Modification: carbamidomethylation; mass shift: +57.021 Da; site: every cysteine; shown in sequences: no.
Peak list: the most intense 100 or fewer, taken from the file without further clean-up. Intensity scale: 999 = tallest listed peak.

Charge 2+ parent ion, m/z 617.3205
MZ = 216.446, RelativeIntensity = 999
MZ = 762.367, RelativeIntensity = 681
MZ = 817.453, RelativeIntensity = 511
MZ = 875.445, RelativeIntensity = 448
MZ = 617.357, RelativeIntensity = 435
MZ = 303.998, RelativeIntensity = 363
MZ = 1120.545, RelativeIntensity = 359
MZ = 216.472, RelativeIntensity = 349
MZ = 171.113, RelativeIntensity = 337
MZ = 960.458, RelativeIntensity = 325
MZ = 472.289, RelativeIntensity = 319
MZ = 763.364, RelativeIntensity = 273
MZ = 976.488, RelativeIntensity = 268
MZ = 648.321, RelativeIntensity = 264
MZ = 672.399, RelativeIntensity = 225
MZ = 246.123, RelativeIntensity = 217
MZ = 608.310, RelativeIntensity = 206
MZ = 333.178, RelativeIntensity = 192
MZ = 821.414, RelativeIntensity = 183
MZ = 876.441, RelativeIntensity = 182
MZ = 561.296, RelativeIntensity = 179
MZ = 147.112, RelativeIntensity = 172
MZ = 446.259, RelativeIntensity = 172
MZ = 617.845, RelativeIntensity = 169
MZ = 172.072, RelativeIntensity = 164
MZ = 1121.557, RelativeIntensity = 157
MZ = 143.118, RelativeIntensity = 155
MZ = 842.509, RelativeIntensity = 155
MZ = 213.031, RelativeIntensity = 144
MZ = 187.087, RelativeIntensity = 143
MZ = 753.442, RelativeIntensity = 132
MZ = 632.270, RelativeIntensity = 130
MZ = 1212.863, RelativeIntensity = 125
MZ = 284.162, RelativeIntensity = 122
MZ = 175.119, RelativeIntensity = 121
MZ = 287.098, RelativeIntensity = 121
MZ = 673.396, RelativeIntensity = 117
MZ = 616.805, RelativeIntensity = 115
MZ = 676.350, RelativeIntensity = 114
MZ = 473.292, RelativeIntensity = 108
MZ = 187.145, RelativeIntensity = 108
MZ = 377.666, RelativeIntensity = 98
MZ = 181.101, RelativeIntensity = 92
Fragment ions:
  147.112 y1
  333.178 y3
  446.259 y4
  561.296 y5
  648.321 y6
  762.367 y7
  875.445 y8
  976.488 y9
  1120.545 y11
  171.113 b2
  143.118 a2
  608.310 prec-H2O(2+)
  763.364 y7 13C
  876.441 y8 13C
  1121.557 y11 13C
Suggested sequence: LGSTLNSDLADK (confidence 0.99)
Mods: none | Formula: C51H88N14O21 | Mass error: +1.3 ppm | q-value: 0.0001 | Residues whose order the peaks leave open: A10-D11

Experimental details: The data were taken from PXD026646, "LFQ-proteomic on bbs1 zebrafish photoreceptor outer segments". The sample material stems from Danio rerio. Conditions of this sample: material: photoreceptor outer segments (retina); genotype: bbs1 knockout; time: adult, 5 months; extract: sucrose gradient enriched outer segments. Peptides were produced with trypsin as the protease. The mass spectrometer used was Q Exactive HF, with HCD as the fragmentation method.